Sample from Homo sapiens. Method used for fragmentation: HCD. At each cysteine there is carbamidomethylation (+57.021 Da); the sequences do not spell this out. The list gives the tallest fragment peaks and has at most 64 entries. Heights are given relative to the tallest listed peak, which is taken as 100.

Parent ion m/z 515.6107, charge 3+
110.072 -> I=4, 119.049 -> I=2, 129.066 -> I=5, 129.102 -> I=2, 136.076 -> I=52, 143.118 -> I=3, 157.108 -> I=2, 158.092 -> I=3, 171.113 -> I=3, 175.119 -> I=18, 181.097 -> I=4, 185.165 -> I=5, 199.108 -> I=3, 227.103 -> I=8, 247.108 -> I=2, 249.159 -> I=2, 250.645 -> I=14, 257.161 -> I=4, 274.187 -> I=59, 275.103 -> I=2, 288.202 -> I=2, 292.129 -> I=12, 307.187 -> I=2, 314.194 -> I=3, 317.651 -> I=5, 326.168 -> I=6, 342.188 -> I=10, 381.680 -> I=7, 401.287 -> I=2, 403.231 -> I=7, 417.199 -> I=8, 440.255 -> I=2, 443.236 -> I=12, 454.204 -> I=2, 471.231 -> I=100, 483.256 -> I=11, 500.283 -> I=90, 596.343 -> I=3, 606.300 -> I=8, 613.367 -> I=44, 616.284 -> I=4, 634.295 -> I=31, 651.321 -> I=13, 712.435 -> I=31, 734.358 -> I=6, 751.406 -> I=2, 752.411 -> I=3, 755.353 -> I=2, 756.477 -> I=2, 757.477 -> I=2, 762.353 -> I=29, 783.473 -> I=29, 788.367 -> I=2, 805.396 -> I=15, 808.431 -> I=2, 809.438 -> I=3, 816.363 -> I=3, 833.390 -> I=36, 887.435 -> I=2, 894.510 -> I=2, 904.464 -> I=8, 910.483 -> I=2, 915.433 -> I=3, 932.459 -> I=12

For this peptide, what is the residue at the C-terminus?
It is arginine (R).

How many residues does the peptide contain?
Residue count: 14.

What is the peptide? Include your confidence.
RGGAEYQAVLPEVR, probability 99%

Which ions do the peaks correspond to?
y1 at 175.119 | y2 at 274.187 | y3 at 403.231 | y4 at 500.283 | y4(2+) at 250.645 | y5 at 613.367 | y5(2+) at 307.187 | y6 at 712.435 | y7 at 783.473 | b4 at 342.188 | b5 at 471.231 | b6 at 634.295 | b6(2+) at 317.651 | b7 at 762.353 | b7(2+) at 381.680 | b8 at 833.390 | b8(2+) at 417.199 | b9 at 932.459 | y1-H2O at 157.108 | y1-NH3 at 158.092 | y2-NH3 at 257.161 | y4-NH3 at 483.256 | y5-NH3 at 596.343 | y8-NH3 at 894.510 | b5-NH3 at 454.204 | b6-H2O at 616.284 | b8-NH3 at 816.363 | b9-NH3 at 915.433 | a4 at 314.194 | a5 at 443.236 | a6 at 606.300 | a7 at 734.358 | a8 at 805.396 | a9 at 904.464 | internal GA at 129.066 | internal AV-CO at 143.118 | internal AV at 171.113 | internal PE-CO at 199.108 | internal PE at 227.103 | internal YQ at 292.129 | internal PEV at 326.168 | immonium Y at 136.076